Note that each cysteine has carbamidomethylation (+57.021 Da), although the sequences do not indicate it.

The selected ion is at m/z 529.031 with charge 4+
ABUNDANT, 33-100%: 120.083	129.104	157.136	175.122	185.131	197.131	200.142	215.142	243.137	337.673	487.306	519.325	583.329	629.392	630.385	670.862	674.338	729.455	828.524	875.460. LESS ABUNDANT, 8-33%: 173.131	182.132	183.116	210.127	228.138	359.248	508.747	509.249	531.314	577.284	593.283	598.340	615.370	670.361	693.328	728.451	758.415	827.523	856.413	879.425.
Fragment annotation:
175.122,y1 +R
359.248,y3 +IA
487.306,y4 +Q
615.370,y5 +Q
728.451,y6 +I
593.283,b11²⁺
693.328,b13²⁺ +AE
598.340,y5-NH3
183.116,b2-H2O
173.131,a2
120.083,immonium F
Best candidate: SIKPSGDHFTDAEIQQIAR, good
Calculated monoisotopic mass: 2112.0600 Da
Share of listed intensity explained: 21%
Observed mass: 2112.095 Da

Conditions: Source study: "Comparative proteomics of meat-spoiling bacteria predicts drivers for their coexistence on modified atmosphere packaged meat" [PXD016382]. The sample: material: bacterial cells; medium: meat simulation medium; time: exponential growth phase. Protease used: trypsin. Acquisition: HCD on Q Exactive HF-X.